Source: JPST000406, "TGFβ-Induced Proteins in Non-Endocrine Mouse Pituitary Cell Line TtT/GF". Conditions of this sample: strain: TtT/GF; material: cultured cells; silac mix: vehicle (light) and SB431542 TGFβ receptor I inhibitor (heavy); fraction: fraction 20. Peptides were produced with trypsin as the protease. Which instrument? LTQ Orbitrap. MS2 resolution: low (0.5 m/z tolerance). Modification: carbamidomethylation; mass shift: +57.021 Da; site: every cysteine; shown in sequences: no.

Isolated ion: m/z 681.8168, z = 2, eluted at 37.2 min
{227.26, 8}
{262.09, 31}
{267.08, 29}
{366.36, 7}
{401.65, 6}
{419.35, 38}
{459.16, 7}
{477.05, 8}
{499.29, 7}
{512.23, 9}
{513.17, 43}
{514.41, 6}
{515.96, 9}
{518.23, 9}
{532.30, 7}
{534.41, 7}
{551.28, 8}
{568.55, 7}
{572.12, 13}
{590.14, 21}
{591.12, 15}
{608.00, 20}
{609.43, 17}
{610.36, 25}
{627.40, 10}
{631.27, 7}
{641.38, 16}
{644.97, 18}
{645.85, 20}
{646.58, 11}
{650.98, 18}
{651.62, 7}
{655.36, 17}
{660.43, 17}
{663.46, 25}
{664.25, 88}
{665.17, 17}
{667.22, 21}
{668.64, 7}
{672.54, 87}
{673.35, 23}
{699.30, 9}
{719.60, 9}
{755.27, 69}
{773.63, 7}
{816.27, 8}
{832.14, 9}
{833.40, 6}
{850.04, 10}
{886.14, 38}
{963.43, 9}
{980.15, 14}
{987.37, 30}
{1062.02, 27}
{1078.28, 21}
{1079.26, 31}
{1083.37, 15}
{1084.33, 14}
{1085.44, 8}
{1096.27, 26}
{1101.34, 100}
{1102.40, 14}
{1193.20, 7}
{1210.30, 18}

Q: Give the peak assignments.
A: 267.08 [y2+ +NK[Label:13C(6)]], 513.17 [y4+ +FV], 641.38 [y5+ +Q], 755.27 [y6+ +N], 886.14 [y7+ +M], 987.37 [y8+ +T], 1101.34 [y9+ +N], 551.28 [y9++], 631.27 [y10++ +C], 262.09 [b2+ +TC], 477.05 [b4+ +NT], 608.00 [b5+ +M], 850.04 [b7+ +NQ], 1096.27 [b9+ +FV], 1210.30 [b10+ +N], 1083.37 [y9-H2O+], 459.16 [b4-H2O+], 590.14 [b5-H2O+], 832.14 [b7-H2O+], 980.15 [b8-NH3+], 1078.28 [b9-H2O+], 1079.26 [b9-NH3+], 1193.20 [b10-NH3+], 672.54 [precursor-H2O++], 1102.40 [y9+ isotope]

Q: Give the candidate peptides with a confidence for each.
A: TCNTMNQFVNK[Label:13C(6)]
Reliability: confident

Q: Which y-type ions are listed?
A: y2, y4, y5, y6, y7, y8, y9 and y10.

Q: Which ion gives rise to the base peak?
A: m/z 1101.34 is due to y9+, that is, the last 9 residues (NTMNQFVNK), charge 1+.